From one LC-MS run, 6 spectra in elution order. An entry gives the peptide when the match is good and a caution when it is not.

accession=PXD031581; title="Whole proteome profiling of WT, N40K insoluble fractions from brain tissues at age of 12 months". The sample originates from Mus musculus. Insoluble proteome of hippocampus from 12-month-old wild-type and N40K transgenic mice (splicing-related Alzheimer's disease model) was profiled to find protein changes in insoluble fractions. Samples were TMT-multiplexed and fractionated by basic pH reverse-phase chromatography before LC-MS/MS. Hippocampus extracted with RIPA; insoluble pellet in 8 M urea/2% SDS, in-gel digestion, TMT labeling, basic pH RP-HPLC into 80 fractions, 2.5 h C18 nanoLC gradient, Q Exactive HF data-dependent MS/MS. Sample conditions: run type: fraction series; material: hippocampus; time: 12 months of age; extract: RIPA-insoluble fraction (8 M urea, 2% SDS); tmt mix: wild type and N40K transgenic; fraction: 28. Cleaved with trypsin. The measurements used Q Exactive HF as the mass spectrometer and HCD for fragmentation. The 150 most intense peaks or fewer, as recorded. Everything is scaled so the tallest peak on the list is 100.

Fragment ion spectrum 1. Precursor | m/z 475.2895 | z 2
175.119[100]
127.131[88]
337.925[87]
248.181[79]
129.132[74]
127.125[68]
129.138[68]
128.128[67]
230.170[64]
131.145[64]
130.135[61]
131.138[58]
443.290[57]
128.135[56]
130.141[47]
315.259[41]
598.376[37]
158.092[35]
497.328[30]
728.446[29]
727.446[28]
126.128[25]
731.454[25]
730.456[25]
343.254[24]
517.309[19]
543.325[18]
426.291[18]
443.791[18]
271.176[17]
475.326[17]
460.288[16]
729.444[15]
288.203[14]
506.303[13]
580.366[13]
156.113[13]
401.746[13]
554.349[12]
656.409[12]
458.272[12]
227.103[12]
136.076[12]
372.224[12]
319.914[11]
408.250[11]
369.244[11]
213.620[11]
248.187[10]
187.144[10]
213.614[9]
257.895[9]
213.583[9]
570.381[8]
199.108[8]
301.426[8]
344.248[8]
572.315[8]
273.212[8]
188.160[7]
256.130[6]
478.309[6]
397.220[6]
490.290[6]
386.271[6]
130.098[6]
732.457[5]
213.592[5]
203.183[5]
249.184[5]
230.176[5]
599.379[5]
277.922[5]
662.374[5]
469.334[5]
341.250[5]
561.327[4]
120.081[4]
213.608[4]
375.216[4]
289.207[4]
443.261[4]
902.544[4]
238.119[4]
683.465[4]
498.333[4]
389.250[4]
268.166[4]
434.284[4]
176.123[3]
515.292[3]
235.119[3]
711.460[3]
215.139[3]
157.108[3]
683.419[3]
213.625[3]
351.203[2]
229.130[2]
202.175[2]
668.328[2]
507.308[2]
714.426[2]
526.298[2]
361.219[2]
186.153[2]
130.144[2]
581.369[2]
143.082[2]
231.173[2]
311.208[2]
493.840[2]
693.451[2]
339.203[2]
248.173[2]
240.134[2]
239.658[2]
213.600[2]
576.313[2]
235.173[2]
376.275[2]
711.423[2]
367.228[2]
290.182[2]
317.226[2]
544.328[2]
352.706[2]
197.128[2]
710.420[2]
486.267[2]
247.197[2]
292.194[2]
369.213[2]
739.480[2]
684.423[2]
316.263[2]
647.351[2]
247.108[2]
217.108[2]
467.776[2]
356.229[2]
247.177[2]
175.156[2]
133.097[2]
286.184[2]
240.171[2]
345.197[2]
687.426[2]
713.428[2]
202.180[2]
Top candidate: unidentified

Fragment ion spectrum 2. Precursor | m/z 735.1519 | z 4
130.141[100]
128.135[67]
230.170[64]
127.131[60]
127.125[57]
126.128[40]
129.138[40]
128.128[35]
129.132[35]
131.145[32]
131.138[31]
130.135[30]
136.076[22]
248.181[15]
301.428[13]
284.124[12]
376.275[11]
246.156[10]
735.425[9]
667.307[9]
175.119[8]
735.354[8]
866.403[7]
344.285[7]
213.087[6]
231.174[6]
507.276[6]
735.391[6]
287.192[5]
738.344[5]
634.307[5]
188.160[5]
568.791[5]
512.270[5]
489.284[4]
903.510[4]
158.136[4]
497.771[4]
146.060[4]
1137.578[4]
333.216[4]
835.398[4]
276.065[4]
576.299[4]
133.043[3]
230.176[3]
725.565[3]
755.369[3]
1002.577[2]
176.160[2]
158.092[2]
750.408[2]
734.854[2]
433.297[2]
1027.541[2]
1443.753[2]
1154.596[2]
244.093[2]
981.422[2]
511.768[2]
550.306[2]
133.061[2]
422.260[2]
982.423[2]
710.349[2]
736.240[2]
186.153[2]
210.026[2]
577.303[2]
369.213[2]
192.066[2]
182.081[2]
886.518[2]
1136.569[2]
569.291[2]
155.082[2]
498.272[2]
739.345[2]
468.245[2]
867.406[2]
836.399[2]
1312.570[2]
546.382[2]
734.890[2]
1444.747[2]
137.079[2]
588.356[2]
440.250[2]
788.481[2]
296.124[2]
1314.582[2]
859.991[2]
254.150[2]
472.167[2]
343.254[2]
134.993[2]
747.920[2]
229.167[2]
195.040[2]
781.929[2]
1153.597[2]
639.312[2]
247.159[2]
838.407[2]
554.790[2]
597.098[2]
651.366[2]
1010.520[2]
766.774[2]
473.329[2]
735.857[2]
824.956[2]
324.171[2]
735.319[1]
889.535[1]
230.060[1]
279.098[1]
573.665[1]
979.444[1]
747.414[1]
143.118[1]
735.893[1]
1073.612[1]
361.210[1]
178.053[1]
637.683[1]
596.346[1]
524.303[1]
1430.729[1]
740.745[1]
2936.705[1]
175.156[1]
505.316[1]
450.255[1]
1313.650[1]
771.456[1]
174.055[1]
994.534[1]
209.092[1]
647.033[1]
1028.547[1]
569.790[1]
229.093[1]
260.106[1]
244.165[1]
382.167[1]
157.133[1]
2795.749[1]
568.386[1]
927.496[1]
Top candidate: unknown

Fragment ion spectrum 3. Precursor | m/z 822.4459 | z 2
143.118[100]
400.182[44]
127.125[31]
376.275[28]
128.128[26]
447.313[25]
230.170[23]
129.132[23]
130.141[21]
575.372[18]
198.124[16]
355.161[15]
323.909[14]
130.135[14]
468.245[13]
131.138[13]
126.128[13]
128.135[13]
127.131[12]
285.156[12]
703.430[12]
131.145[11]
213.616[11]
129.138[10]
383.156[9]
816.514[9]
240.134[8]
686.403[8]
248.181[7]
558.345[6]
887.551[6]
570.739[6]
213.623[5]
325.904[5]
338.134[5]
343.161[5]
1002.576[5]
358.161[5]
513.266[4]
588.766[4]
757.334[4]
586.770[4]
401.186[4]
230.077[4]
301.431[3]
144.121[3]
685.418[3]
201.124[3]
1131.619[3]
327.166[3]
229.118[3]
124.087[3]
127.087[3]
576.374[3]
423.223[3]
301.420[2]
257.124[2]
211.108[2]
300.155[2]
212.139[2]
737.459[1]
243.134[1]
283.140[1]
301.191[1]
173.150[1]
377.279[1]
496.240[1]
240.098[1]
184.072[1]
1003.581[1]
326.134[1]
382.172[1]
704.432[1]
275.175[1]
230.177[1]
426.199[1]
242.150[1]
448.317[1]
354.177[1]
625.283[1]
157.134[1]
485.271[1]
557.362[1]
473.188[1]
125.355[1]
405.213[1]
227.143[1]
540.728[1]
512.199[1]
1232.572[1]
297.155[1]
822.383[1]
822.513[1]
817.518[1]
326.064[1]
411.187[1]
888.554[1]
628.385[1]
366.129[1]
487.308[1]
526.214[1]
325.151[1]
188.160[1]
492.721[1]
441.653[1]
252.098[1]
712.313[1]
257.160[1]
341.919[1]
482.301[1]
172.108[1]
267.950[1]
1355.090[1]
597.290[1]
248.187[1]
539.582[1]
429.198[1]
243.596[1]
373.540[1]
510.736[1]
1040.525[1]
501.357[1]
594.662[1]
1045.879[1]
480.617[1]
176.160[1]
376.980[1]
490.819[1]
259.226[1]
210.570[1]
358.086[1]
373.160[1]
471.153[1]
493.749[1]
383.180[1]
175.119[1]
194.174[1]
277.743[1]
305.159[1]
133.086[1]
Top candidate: unknown

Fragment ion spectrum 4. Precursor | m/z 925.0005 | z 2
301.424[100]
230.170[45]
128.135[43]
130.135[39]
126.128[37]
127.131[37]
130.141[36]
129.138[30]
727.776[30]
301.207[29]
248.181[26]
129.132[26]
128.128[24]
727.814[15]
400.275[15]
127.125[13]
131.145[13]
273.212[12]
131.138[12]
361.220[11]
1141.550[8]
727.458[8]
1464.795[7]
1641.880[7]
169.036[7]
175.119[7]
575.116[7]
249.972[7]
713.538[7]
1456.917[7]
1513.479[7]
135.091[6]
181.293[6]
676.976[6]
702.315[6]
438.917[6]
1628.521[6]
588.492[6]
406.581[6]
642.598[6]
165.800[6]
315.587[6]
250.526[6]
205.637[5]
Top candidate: unknown

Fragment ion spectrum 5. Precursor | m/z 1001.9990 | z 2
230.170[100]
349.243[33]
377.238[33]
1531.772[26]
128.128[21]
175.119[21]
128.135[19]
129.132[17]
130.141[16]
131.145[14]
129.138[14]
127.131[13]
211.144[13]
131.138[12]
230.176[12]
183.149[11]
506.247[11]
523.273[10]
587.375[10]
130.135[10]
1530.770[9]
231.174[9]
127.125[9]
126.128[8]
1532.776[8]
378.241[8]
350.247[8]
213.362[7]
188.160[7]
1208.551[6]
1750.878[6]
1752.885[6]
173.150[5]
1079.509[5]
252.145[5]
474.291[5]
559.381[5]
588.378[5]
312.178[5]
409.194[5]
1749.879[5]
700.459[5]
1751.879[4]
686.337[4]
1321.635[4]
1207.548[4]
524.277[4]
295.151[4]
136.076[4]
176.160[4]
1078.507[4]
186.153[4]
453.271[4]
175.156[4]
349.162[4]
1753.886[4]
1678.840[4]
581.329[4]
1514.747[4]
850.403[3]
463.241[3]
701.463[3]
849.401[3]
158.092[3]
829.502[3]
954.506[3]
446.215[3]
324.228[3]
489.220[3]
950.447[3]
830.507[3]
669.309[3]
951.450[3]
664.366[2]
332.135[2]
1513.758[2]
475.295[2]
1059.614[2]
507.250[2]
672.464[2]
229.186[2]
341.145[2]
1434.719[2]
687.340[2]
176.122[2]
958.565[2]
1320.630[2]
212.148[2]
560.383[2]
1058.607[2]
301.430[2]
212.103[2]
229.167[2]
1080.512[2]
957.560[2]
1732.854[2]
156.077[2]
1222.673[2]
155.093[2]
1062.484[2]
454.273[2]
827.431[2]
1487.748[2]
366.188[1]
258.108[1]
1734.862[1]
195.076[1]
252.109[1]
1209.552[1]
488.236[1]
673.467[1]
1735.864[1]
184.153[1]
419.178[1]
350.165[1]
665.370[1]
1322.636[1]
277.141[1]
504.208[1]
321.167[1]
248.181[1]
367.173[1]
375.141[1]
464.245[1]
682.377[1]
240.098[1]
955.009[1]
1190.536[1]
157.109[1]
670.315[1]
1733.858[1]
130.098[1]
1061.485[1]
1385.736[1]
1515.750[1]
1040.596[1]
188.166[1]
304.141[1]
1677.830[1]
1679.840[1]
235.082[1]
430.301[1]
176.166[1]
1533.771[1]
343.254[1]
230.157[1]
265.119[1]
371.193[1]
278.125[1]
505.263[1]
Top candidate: none found

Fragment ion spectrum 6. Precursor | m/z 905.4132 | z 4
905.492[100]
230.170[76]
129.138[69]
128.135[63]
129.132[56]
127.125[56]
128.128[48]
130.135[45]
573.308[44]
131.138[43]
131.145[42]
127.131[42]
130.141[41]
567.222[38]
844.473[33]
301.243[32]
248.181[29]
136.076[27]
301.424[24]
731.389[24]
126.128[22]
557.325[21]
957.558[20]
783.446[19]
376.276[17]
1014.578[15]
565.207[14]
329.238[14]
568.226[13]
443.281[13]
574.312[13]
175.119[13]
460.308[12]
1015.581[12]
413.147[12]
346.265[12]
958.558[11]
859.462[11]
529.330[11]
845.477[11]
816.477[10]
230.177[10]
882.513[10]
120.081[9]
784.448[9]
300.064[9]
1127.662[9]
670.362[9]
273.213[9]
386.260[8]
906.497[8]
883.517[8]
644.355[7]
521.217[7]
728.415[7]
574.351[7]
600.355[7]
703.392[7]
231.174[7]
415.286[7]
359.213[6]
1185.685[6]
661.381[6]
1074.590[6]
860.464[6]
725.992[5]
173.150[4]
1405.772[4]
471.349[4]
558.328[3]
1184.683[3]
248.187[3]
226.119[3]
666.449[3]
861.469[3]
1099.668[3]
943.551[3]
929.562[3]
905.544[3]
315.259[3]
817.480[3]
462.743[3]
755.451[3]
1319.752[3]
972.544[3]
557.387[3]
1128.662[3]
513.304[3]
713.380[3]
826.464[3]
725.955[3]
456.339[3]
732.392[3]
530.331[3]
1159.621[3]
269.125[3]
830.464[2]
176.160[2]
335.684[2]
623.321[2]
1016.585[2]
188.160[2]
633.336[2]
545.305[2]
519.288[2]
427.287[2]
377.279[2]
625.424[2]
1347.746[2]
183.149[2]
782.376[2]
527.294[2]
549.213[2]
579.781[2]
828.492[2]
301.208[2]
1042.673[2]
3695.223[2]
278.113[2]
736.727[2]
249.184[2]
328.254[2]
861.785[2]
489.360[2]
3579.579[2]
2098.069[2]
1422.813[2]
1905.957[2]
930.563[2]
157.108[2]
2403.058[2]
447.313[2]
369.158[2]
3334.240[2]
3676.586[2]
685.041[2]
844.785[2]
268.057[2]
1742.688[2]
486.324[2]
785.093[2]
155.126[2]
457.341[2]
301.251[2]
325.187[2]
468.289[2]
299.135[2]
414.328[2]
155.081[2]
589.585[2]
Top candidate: unidentified